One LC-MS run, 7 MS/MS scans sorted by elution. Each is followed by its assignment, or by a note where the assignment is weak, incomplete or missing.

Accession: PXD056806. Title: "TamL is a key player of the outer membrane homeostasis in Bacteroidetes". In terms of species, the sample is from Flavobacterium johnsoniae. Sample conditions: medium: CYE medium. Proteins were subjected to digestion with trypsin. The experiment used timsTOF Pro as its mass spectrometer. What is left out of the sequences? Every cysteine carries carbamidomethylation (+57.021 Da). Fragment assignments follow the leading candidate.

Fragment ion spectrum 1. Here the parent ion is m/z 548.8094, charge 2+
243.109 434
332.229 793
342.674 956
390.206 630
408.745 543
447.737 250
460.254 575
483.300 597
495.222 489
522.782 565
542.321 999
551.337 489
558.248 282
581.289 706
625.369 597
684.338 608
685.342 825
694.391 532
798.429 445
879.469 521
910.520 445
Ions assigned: 460.254 = y4 | 684.338 = y6 | 342.674 = y6²⁺ | 910.520 = y8 | 879.469 = b8 | 390.206 = y7-H2O²⁺
Assignment: SVLIHSQNAK, about even or SVLLHSQNAK, about even

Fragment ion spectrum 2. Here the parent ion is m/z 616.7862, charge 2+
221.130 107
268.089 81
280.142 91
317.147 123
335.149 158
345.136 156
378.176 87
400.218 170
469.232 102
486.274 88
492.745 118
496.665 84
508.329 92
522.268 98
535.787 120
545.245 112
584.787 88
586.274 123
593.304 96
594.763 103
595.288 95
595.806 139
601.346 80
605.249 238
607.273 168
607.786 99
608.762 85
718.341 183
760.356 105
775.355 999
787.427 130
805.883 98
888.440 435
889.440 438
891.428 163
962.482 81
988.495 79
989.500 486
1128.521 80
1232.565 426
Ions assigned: 605.249 = y5 | 718.341 = y6 | 775.355 = y7 | 888.440 = y8 | 989.500 = y9 | 345.136 = b3 | 317.147 = a3 | 607.786 = parent-H2O²⁺ | 1232.565 = parent | 889.440 = y8 iso1
Assignment: NETLGIDDNNK, highly likely

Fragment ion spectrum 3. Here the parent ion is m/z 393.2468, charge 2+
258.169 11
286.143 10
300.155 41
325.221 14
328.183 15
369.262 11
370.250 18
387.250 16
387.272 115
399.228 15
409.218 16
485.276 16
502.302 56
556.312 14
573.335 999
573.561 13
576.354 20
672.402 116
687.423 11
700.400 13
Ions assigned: 387.272 = y3 | 502.302 = y4 | 573.335 = y5 | 672.402 = y6 | 399.228 = b4 | 369.262 = y3-H2O | 370.250 = y3-NH3 | 485.276 = y4-NH3 | 556.312 = y5-NH3 | 300.155 = int. ADL
Assignment: LVADLVR, almost certain

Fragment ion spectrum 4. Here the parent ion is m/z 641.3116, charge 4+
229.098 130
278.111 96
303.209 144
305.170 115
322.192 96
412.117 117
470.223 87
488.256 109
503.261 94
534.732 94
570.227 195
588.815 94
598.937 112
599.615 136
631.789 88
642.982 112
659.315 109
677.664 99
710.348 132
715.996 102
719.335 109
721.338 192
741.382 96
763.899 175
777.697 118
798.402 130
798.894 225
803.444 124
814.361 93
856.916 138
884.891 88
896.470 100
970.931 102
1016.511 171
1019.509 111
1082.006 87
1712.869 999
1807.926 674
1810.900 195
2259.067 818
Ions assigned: 303.209 = y2 | 710.348 = y5 | 488.256 = y12³⁺ | 1810.900 = y16 | 677.664 = y18³⁺ | 721.338 = y19³⁺ | 2259.067 = y20
Assignment: FGVPMGYGGPHAAYFATKDEYKR, highly likely

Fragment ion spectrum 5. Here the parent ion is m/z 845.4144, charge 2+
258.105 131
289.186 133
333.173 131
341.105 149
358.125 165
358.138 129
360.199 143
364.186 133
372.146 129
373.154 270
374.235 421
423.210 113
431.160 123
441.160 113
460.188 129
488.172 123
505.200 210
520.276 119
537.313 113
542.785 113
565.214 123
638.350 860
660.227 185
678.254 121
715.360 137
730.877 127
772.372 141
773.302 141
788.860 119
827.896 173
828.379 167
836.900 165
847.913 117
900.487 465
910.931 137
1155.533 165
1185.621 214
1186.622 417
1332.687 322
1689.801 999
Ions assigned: 374.235 = y3 | 537.313 = y4 | 638.350 = y5 | 900.487 = y7 | 1185.621 = y10 | 1332.687 = y11 | 730.877 = y12²⁺ | 358.138 = b3 | 505.200 = b4 | 520.276 = y4-NH3 | 341.105 = b3-NH3 | 488.172 = b4-NH3 | 660.227 = b6-NH3 | 773.302 = b7-NH3 | 836.900 = parent-NH3²⁺ | 364.186 = int. YVT
Assignment: DNQFGDLYVTYNLK, almost certain

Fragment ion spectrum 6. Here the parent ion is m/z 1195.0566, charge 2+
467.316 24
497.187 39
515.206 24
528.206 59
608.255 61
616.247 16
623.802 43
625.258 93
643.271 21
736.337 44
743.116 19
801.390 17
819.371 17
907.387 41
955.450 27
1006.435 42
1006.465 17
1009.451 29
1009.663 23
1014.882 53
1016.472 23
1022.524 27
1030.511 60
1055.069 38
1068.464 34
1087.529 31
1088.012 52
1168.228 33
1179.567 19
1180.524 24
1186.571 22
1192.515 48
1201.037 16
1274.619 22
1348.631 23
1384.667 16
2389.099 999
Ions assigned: 907.387 = y8 | 1006.435 = y9 | 1192.515 = y10 | 1348.631 = y12 | 515.206 = b5 | 643.271 = b6 | 625.258 = b6-H2O | 1179.567 = b12-H2O | 2389.099 = parent
Assignment: ESNPSQPLTSGVWVGDWSDEAK, highly likely

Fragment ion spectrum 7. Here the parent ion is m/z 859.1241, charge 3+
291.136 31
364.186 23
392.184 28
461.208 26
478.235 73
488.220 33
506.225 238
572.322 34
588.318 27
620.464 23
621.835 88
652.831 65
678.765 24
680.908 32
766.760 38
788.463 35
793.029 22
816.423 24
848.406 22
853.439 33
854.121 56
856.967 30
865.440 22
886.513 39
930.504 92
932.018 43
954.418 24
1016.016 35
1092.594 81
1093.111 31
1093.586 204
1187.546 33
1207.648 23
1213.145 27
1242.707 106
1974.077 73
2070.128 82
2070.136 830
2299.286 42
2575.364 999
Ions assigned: 886.513 = y8 | 572.322 = y10²⁺ | 1242.707 = y11 | 856.967 = y15²⁺ | 930.504 = y16²⁺ | 2070.136 = y18 | 1092.594 = y19²⁺ | 392.184 = b3 | 506.225 = b4 | 1016.016 = b17²⁺ | 488.220 = b4-H2O | 364.186 = a3 | 853.439 = parent-NH3³⁺ | 2575.364 = parent
Assignment: YDLNPLFQDNLVKENNISLGLR, highly likely